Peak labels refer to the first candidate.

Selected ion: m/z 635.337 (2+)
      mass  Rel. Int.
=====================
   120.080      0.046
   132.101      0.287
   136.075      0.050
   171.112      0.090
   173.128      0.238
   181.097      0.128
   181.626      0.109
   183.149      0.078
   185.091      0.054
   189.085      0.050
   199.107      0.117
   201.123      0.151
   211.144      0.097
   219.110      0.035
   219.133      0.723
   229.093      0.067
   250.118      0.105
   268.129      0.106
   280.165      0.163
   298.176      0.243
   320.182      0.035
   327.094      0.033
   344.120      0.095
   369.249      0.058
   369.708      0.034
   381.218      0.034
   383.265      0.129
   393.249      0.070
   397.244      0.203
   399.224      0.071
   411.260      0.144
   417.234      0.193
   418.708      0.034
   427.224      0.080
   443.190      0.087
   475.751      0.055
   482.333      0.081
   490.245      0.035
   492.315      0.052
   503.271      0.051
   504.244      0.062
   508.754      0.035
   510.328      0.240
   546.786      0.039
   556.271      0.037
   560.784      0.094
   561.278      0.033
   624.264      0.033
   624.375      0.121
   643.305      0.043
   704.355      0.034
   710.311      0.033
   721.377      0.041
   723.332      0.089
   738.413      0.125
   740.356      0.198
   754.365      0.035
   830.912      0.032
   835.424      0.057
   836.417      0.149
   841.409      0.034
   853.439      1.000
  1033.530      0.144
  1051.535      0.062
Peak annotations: 132.10 = y1, 219.13 = y2, 320.18 = y3, 417.23 = y4, 211.14 = b2, 298.18 = b3, 411.26 = b4, 510.33 = b5, 624.38 = b6, 738.41 = b7, 853.44 = b8, 1051.54 = b10, 201.12 = y2-H2O, 399.22 = y4-H2O, 841.41 = y8-H2O, 280.17 = b3-H2O, 393.25 = b4-H2O, 492.32 = b5-H2O, 835.42 = b8-H2O, 836.42 = b8-NH3, 1033.53 = b10-H2O, 183.15 = a2, 383.27 = a4, 482.33 = a5, 171.11 = int PT-CO, 181.10 = int PT-H2O, 185.09 = int PS, 189.09 = int TS, 199.11 = int PT, 229.09 = int NN, 344.12 = int NND, 397.24 = int PSIV, 443.19 = int VNND
Candidate sequences:
1. LPSIVNNDPTSL (95%)
2. PLSIVNNDPTSL (5%)
These differ by one swap of neighbours.
PTMs: none
Calculated mass: 1268.6612 Da
Intensity explained: 73%
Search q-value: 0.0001
Residues whose order the peaks leave open: L1-P2

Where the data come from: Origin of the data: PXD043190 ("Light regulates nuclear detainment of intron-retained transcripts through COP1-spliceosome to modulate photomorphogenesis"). Organism of origin: Arabidopsis thaliana. Conditions of this sample: genotype: DCS1 overexpression (YFP tag); treatment: immunoprecipitation bait DCS1 (YFP tag). The digest was prepared with trypsin. Instrument and fragmentation method: Orbitrap Fusion, HCD.